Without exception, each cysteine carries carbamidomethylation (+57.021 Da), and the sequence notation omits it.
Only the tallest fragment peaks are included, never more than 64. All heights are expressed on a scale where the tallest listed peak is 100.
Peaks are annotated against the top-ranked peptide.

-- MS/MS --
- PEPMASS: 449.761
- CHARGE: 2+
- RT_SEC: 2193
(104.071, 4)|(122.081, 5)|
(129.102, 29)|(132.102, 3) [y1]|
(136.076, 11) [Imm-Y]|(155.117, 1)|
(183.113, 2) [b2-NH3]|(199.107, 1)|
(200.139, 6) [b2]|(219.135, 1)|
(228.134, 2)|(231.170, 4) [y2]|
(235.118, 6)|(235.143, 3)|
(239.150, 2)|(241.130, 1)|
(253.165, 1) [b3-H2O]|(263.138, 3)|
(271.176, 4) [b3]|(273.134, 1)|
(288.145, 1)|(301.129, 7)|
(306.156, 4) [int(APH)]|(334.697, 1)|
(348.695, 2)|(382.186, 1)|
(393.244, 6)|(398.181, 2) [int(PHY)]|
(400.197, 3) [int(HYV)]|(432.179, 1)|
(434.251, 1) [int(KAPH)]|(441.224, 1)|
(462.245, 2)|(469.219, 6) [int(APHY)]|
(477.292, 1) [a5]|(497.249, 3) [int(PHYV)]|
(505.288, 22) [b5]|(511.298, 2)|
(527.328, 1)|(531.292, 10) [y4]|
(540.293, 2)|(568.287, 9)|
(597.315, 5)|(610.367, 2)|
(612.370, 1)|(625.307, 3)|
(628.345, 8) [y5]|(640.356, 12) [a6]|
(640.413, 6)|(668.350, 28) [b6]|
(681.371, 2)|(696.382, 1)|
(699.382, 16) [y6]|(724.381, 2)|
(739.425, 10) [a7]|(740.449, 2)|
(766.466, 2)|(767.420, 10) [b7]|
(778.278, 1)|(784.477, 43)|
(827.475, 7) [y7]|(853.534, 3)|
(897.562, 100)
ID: AKAPHYVL
Reliability: confident, 99%
Calculated monoisotopic mass: 897.5072 Da
Intensity explained: 40%
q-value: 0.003
From protein: Nuclear factor of activated T-cells 5 (NFAT5, O94916)
Position in protein: 230-237
Species: Homo sapiens
Measured neutral mass: 897.507 Da
Residues whose order the peaks leave open: none

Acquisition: Sampled organism(s): Homo sapiens. Sample conditions: strain: Jurkat; material: cells; health: T-cell acute lymphoblastic leukemia; treatment: lysis with sodium deoxycholate; dose: 0.25% (w/v); extract: HLA class I immunoprecipitation (W6/32); fraction: pooled odd fractions. Enzyme field: none; sample not digested. The instrument in this experiment was Orbitrap Fusion Lumos.